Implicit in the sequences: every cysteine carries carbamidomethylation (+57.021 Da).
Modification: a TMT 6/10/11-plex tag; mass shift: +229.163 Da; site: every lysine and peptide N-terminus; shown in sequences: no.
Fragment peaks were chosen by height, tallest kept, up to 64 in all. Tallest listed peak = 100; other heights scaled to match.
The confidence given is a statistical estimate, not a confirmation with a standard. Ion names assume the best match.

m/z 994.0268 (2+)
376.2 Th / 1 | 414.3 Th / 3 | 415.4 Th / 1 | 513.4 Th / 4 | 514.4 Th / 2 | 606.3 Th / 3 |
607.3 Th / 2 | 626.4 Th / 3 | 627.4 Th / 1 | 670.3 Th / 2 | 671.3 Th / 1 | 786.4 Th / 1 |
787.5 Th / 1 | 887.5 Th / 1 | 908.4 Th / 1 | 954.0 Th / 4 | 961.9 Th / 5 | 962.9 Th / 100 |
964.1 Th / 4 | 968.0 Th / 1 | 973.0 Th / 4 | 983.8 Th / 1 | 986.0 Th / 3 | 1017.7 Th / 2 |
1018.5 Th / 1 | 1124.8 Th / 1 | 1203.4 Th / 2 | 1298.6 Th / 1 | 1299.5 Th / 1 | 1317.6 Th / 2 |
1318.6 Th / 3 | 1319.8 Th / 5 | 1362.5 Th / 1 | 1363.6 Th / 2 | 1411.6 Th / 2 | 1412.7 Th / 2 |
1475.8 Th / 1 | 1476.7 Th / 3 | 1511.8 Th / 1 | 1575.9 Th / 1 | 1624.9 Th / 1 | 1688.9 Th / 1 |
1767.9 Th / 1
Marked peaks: 376.2 = y1 +K, 670.3 = y3 +M(+15.99)F, 414.3 = b2 +AL, 513.4 = b3 +V, 626.4 = b4 +I, 786.4 = b5 +C, 887.5 = b6 +T, 1317.6 = b9 +EWD, 986.0 = precursor-NH3^2, 415.4 = b2 M+1, 627.4 = b4 M+1
Rank 1: ALVICTEWDM(+15.99)FK (moderate)

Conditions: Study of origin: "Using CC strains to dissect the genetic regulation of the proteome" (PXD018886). Origin (species): Mus musculus. Conditions of this sample: material: liver; strain: Collaborative Cross inbred strains (mixed); mixed: 10 Collaborative Cross mice of both sexes plus pooled reference channel. Protease for the digest: trypsin. The instrument in this experiment was Orbitrap Fusion Lumos; ions were fragmented by CID. Fragment masses are of low resolution, good to about 0.5 m/z.